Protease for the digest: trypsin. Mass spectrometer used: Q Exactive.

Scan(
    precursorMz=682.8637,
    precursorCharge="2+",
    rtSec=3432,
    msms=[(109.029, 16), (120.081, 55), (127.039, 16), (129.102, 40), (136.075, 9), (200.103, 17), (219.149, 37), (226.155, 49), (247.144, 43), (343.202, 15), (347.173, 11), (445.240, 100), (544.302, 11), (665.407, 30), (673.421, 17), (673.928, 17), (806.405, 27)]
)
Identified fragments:
  445.240 y4+
  544.302 y5+ +V
  806.405 y7+ +FD
  247.144 b2+ +VF
  219.149 a2+
  200.103 int(AQ)
  226.155 int(PK)
  347.173 int(FAQ)
  120.081 immonium F
ID: VFAQIFDVPKSN
Chance of being right: 90%
Mods: none | Protein match: DUF167 domain protein (AFUA_5G06647, A4D9J1) | Cleavage: one end was not made by the enzyme | Residues whose order the peaks leave open: V1-F2, A3-I5, F6-D7, P9-N12